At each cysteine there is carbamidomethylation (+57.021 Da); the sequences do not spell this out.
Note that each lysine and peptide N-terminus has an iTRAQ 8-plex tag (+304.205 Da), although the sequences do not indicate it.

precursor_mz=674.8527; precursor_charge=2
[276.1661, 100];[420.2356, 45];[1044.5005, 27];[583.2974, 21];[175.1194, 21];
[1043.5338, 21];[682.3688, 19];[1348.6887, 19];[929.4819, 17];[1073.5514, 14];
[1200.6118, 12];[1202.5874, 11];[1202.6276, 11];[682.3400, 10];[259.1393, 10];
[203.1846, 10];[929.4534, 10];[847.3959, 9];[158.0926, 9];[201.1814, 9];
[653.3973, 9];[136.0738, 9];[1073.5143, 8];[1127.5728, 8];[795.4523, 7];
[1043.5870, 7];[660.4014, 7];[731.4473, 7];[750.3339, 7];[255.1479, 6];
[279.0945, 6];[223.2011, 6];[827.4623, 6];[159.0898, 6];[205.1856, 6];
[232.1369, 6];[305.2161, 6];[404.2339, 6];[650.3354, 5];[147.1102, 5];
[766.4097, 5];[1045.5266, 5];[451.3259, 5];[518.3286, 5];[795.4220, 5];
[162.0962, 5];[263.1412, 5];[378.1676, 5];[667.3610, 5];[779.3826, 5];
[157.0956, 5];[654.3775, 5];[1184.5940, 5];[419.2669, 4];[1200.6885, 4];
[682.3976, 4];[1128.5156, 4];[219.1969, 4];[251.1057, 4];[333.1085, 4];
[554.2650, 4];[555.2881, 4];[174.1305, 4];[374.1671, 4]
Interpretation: DYVIYDTR
How sure: 99%
Modified residues: only the fixed ones
Formula: C54[13C]7H93N14[15N]O19
Theoretical neutral mass: 1347.6977 Da
Error: -5.1 ppm
Share of listed intensity explained: 46%
Backbone bonds with an ion: 6 of 7
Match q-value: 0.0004
Protein match: Titin (TTN, A0ABI8A553)
Residues: 31435-31442
Taxon: Felis catus
Neutral mass: 1347.691 Da
Annotation: 276.1661 [y2], 420.2356 [b1], 583.2974 [b2], 175.1194 [y1], 682.3688 [b3], 929.4819 [y7], 1073.5514 [b6], 259.1393 [y2-NH3], 158.0926 [y1-NH3], 136.0738 [imm(Y)], 795.4523 [b4], 766.4097 [y6], 263.1412 [internal-YV], 654.3775 [a3], 554.2650 [y4], 374.1671 [y3-NH3]

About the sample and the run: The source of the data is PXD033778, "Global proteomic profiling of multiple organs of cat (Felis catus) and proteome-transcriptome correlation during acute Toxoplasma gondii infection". Species sampled: Felis catus. Experimental condition: time: 7 days post-infection. The proteins underwent trypsin digestion. The experiment used TripleTOF 5600 as its mass spectrometer.